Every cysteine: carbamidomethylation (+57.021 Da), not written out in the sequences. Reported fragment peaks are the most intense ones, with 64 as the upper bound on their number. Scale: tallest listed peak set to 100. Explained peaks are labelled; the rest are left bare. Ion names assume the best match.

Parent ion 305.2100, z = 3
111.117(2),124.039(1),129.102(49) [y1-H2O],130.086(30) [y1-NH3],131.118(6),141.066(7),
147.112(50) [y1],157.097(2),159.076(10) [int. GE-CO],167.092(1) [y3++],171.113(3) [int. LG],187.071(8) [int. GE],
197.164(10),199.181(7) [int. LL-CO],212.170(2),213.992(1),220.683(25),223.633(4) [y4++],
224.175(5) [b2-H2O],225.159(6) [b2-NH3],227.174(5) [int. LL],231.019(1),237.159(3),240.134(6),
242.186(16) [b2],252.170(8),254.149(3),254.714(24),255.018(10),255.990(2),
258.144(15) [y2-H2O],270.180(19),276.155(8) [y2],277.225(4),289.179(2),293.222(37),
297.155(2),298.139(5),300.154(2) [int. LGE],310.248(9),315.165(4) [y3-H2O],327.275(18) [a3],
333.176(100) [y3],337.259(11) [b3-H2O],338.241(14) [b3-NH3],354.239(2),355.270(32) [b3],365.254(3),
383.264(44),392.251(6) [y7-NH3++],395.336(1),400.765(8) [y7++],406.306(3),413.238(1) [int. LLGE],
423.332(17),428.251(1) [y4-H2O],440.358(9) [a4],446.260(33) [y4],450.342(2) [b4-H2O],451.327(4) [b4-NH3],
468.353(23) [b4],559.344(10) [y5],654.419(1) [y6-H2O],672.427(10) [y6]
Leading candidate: LKLLLGEK (90%)
PTMs: none
Theoretical neutral mass: 912.6008 Da
Error: +8.0 ppm
Matched intensity: 66%
Organism: Homo sapiens
Observed mass: 912.608 Da

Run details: The sample was taken from Homo sapiens. Protease: trypsin. Fragmentation = HCD.